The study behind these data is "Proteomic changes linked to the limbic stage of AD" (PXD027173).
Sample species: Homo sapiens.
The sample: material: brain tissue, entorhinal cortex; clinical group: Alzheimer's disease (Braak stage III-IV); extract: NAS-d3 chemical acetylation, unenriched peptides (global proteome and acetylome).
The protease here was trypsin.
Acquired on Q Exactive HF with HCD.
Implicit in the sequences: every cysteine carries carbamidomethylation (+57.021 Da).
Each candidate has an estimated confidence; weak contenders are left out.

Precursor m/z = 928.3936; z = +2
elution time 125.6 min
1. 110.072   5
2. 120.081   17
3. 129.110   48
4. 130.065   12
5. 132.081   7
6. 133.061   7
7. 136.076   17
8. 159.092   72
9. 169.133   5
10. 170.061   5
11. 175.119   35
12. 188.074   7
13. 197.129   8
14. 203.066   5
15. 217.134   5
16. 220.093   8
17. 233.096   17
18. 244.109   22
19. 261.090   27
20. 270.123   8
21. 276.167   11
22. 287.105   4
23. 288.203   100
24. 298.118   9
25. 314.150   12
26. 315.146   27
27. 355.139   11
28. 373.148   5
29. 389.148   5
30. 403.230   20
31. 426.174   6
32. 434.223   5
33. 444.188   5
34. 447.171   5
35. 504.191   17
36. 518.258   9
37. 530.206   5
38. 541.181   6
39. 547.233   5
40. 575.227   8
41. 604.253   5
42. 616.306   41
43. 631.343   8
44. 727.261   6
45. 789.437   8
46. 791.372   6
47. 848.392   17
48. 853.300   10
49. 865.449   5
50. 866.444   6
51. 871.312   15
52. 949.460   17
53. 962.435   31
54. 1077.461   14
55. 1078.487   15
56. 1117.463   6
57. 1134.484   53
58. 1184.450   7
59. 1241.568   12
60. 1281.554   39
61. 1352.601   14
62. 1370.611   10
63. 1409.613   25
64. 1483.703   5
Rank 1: MEWGAFGDNGCLDDIR (high)
Elemental formula: C78H114N22O27S2; Precursor mass error: +3.3 ppm; Share of listed intensity explained: 63%; Backbone bonds with an ion: 14 of 15; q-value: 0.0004; Taxon: Homo sapiens; Measured neutral mass: 1854.773 Da; Peptide ends: one end was not made by the enzyme; Stretches of unproven order: M1-E2
Matched peaks: 120.081 is immonium F; 159.092 is immonium W; 175.119 is y1; 233.096 is a2; 244.109 is internal-WG; 261.090 is b2; 288.203 is y2; 315.146 is internal-WGA; 355.139 is internal-EWG-H2O; 373.148 is internal-EWG; 389.148 is internal-CLD; 403.230 is y3; 444.188 is internal-EWGA; 447.171 is b3; 504.191 is b4; 518.258 is y4; 547.233 is a5; 575.227 is b5; 631.343 is y5; 791.372 is y6; 848.392 is y7; 962.435 is y8; 1077.461 is y9; 1117.463 is y10-NH3; 1134.484 is y10; 1281.554 is y11; 1352.601 is y12; 1409.613 is y13